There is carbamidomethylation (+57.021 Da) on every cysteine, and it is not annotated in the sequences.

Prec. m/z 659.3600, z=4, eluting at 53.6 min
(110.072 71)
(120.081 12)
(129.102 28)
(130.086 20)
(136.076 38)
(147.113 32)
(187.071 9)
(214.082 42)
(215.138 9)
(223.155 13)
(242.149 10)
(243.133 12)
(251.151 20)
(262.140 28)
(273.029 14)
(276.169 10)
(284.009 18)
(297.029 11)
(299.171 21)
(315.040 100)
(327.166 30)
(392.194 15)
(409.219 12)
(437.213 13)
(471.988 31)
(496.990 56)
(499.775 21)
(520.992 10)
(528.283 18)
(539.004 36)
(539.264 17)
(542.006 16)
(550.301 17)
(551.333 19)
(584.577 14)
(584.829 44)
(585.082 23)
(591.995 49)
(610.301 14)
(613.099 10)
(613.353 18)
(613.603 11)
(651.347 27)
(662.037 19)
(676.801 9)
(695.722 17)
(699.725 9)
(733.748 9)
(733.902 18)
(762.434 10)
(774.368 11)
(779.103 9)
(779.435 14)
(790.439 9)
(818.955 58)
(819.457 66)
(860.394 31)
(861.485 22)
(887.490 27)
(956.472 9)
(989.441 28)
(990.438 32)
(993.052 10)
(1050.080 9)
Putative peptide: GELHLTPLHGILQLRPSFSYLDK 0.90
Theoretical neutral mass: 2633.4330 Da | Mass error: -8.4 ppm | Protein's organism: Homo sapiens | Precursor neutral mass: 2633.411 Da
Annotation:
| m/z | ion |
|---|---|
| 147.11 | y1 |
| 262.14 | y2 |
| 956.47 | y8 |
| 409.22 | y10(3+) |
| 733.90 | y12(2+) |
| 790.44 | y13(2+) |
| 818.96 | y14(2+) |
| 887.49 | y15(2+) |
| 592.00 | y15(3+) |
| 662.04 | y17(3+) |
| 695.72 | y18(3+) |
| 779.10 | y20(3+) |
| 584.58 | y20(4+) |
| 187.07 | b2 |
| 437.21 | b4 |
| 550.30 | b5 |
| 651.35 | b6 |
| 861.49 | b8 |
| 499.78 | b9(2+) |
| 528.28 | b10(2+) |
| 584.83 | b11(2+) |
| 699.73 | b19(3+) |
| 129.10 | y1-H2O |
| 130.09 | y1-NH3 |
| 215.14 | internal-LT |
| 223.16 | internal-LH-CO |
| 242.15 | internal-LQ |
| 243.13 | internal-EL |
| 251.15 | internal-LH |
| 110.07 | imm. H |
| 120.08 | imm. F |
| 136.08 | imm. Y |
| 779.44 | y20(3+) isotope |
| 819.46 | y14(2+) isotope |

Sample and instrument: Source organism: Homo sapiens. How were the ions fragmented? By HCD.